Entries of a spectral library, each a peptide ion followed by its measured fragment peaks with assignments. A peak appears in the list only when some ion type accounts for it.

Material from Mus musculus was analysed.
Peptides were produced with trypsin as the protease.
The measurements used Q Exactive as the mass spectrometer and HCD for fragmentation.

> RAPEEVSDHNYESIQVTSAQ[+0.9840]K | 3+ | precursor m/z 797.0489
258.146,961 [y2-H2O]
276.157,613 [y2]
347.195,259 [y3]
434.228,1197 [y4]
454.242,360 [b4]
511.240,3004 [b9++]
535.277,1222 [y5]
559.748,520 [b10-NH3++]
568.261,9999 [b10++]
583.286,659 [b5]
634.351,1120 [y6]
649.794,3744 [b11++]
682.354,462 [b6]
705.807,353 [b12-NH3++]
714.314,3988 [b12++]
744.387,492 [y7-H2O]
748.832,1810 [b13-H2O++]
749.317,1910 [b13-NH3++]
753.366,1179 [y13++]
753.870,1213 [y13++ isotope]
757.830,2812 [b13++]
762.402,1593 [y7]
769.380,401 [b7]
791.049,3883 [parent-H2O+++]
805.369,1349 [b14-H2O++]
814.374,1303 [b14++]
869.884,1003 [b15-NH3++]
875.482,474 [y8]
878.399,3027 [b15++]
884.413,4923 [b8]
927.938,1572 [b16++]
959.942,410 [y17-NH3++]
962.520,2999 [y9]
1021.480,1120 [b9]
1048.506,440 [b19-H2O++]
1073.542,383 [y10-H2O]
1091.568,3061 [y10]
1254.624,2911 [y11]
1368.675,1569 [y12]
How sure: 99%